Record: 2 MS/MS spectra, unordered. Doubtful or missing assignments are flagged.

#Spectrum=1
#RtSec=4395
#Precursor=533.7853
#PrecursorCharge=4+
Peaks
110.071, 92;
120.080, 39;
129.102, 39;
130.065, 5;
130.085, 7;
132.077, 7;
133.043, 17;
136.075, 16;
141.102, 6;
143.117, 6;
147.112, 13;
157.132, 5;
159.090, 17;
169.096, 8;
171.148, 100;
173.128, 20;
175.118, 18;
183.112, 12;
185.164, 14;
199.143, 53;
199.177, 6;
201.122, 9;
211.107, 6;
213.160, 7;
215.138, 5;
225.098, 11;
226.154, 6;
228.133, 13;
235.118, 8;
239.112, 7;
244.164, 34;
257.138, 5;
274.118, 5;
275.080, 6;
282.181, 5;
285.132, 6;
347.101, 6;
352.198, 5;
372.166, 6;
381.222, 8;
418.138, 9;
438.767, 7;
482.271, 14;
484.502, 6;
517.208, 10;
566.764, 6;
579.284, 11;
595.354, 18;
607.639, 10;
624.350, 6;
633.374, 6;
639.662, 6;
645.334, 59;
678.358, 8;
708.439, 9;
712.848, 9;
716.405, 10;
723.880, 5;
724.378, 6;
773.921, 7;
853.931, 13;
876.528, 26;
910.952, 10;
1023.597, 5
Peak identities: 147.112 y1 | 244.164 y2 | 381.222 y3 | 482.271 y4 | 595.354 y5 | 708.439 y6 | 876.528 y8 | 438.767 y8^2 | 1023.597 y9 | 624.350 y11^2 | 716.405 y13^2 | 773.921 y14^2 | 853.931 y15^2 | 910.952 y16^2 | 607.639 y16^3 | 645.334 y17^3 | 678.358 y18^3 | 199.143 b2 | 712.848 b13^2 | 129.102 y1-H2O | 130.085 y1-NH3 | 226.154 y2-H2O | 171.148 a2 | 141.102 int(PA-CO) | 169.096 int(PA) | 173.128 int(LS-CO) | 183.112 int(LS-H2O) | 185.164 int(VL-CO) | 201.122 int(LS) | 213.160 int(VL) | 215.138 int(LT) | 225.098 int(SH) | 228.133 int(LN) | 235.118 int(HP) | 239.112 int(TH) | 257.138 int(HF-CO) | 275.080 int(NC(cam)) | 282.181 int(PAL) | 285.132 int(HF) | 347.101 int(C(cam)DA) | 352.198 int(LTH) | 372.166 int(SHF) | 633.374 int(PALLTH) | 110.071 immonium H | 120.080 immonium F | 133.043 immonium C(cam)
Call: VVLNC(cam)DALSHFPALLTHPK 99%
Mods: carbamidomethylation on C5; Precursor error: -6.0 ppm; Cleavages seen: 15 of 18; Protein: Importin subunit alpha-3 (KPNA4, O00629); Position in protein: 321-339; Observed mass: 2131.112 Da

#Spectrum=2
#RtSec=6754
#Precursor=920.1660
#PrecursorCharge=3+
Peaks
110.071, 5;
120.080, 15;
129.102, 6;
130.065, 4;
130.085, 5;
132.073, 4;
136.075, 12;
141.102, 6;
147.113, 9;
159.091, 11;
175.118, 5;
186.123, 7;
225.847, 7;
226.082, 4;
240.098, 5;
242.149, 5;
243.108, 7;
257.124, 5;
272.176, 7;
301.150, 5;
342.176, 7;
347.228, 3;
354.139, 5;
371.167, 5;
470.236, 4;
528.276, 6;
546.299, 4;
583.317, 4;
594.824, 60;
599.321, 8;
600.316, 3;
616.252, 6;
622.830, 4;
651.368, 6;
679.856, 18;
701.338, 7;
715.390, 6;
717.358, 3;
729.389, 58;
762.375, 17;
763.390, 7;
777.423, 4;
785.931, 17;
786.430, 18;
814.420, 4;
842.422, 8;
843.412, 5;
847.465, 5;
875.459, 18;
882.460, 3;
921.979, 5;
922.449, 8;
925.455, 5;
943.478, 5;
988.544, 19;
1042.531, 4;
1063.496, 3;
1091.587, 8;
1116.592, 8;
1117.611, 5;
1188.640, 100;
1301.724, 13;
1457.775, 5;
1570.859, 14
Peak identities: 147.113 y1 | 347.228 y3 | 847.465 y7 | 1091.587 y9 | 546.299 y9^2 | 1188.640 y10 | 594.824 y10^2 | 1301.724 y11 | 651.368 y11^2 | 301.150 b2 | 528.276 b4 | 762.375 b6 | 875.459 b7 | 988.544 b8 | 1116.592 b9 | 622.830 b10^2 | 679.856 b11^2 | 1457.775 b12 | 729.389 b12^2 | 1570.859 b13 | 785.931 b13^2 | 129.102 y1-H2O | 130.085 y1-NH3 | 777.423 b13-NH3^2 | 242.149 int(IQ) | 243.108 int(QN) | 257.124 int(QQ) | 342.176 int(QNV) | 371.167 int(QQN) | 470.236 int(QQNV) | 616.252 int(PPFC(cam)N) | 120.080 immonium F | 136.075 immonium Y | 786.430 b13^2 iso1
Call: K(cam)DQVAYLIQQNVIPPFC(cam)NLLTVK 70% / (cam)-KDQVAYLIQQNVIPPFC(cam)NLLTVK 10% / KD(cam)QVAYLIQQNVIPPFC(cam)NLLTVK 5%
Protein: Importin subunit alpha-3 (KPNA4, O00629); Position in protein: 401-423; Observed mass: 2757.476 Da

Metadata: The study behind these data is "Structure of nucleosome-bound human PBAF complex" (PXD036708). Origin (species): Homo sapiens. Structural study of the recombinant 13-subunit human PBAF chromatin remodeling complex bound to an in vitro acetylated nucleosome in the ADP-BeF3 state. Cross-linking mass spectrometry of the PBAF-nucleosome complex supported cryo-EM model building; the three runs are repeat injections of one cross-linked sample. The digesting enzyme was trypsin. Tandem mass spectra were obtained on Q Exactive by means of HCD fragmentation.